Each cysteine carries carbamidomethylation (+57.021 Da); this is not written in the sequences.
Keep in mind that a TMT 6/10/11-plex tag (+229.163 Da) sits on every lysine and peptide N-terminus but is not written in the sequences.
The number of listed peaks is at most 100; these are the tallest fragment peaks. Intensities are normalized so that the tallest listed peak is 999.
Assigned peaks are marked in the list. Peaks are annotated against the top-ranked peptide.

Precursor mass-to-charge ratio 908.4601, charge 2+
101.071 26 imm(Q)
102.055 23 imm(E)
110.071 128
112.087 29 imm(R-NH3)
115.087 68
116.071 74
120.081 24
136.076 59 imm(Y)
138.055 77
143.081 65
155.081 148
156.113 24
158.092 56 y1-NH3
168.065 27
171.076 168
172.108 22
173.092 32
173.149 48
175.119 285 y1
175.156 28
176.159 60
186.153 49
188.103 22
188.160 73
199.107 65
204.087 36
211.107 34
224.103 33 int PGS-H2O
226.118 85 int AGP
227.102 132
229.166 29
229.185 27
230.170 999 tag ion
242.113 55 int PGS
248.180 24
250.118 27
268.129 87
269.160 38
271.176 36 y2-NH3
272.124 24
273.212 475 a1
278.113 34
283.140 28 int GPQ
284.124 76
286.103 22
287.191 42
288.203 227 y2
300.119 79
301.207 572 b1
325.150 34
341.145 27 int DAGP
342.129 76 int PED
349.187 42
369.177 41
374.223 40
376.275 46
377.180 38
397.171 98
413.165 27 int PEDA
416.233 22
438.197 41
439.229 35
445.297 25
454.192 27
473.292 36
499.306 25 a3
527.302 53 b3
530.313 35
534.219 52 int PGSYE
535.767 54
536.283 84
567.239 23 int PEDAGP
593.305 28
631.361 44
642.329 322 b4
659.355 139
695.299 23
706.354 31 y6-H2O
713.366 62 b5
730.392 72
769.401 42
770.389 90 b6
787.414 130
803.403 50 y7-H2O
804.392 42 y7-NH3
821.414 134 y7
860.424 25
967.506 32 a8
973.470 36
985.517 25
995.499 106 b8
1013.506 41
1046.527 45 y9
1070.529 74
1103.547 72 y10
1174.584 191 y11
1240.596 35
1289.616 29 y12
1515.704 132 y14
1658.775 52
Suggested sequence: APEDAGPQPGSYEIR (confidence 0.99)
Chemical formula: C76[13C]4H123N20[15N]O27 | Monoisotopic mass: 1814.9002 Da | Error: +3.0 ppm | Explained intensity: 58% | Source protein: Heme-binding protein 2 (HEBP2, Q9Y5Z4) | Protein positions: 27-41 | Species: Homo sapiens | Observed mass: 1814.906 Da

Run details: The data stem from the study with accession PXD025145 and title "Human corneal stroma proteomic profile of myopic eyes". The sample was sourced from Homo sapiens. Lenticule stroma pooled, SDT lysis, FASP trypsin digestion, TMT labelling (6 channels), high-pH reversed-phase fractionation; nano-LC C18, Q Exactive positive mode, data-dependent top-10 HCD. Sample details: run type: fraction series; material: corneal stroma tissue (surgical lenticule); clinical group: myopia; tmt channels: low myopia (3 pools) and high myopia (3 pools); fraction: fraction 2. The digesting enzyme was trypsin. Setup: Q Exactive, HCD.